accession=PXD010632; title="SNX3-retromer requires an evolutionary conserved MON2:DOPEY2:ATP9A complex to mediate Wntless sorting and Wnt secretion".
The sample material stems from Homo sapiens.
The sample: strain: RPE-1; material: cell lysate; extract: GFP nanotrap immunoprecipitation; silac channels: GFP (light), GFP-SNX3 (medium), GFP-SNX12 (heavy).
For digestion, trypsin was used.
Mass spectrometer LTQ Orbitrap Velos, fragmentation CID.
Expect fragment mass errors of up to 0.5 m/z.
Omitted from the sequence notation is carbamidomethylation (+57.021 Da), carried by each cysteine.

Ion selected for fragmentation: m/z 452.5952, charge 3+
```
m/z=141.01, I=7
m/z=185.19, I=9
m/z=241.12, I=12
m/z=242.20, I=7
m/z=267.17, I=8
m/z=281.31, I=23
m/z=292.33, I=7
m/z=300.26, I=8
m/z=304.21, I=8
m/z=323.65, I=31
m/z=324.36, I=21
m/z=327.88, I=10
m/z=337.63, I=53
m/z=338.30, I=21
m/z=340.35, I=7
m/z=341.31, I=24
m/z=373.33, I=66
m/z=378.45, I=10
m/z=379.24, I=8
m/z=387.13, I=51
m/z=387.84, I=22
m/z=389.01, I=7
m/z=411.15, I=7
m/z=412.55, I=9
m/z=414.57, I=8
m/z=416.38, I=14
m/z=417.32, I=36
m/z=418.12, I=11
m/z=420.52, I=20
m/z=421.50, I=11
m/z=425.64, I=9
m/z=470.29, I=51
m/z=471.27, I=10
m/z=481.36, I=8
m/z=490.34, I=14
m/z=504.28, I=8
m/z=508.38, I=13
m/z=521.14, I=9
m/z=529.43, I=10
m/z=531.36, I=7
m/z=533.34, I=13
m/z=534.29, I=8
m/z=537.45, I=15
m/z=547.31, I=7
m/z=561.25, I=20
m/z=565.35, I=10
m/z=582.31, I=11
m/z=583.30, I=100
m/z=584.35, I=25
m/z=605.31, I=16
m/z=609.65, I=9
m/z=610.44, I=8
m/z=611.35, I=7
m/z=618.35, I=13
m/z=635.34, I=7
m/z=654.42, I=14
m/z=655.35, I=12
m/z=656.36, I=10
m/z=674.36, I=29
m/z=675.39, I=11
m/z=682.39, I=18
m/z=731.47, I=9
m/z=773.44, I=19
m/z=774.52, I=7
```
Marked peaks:
| m/z | ion |
|---|---|
| 185.19 | y1+ |
| 281.31 | b4++ |
| 292.33 | y5++ |
| 304.21 | b2+ |
| 337.63 | b5++ |
| 341.31 | y3+ |
| 387.13 | b6++ |
| 470.29 | y4+ |
| 471.27 | y4+ isotope |
| 508.38 | b8++ |
| 561.25 | b4+ |
| 583.30 | y5+ |
| 584.35 | y5+ isotope |
| 674.36 | b5+ |
| 675.39 | b5+ isotope |
| 682.39 | y6+ |
| 773.44 | b6+ |
| 774.52 | b6+ isotope |
What it could be:
1. HR[Label:13C(6)15N(4)]EQLVIEVGR[Label:13C(6)15N(4)] (confident)
Elemental formula: C45[13C]12H98N12[15N]8O17 | Monoisotopic mass: 1354.7584 Da | Precursor error: +3.9 ppm | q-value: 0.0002 | Source protein: Activating signal cointegrator 1 complex subunit 3 (ASCC3, Q8N3C0)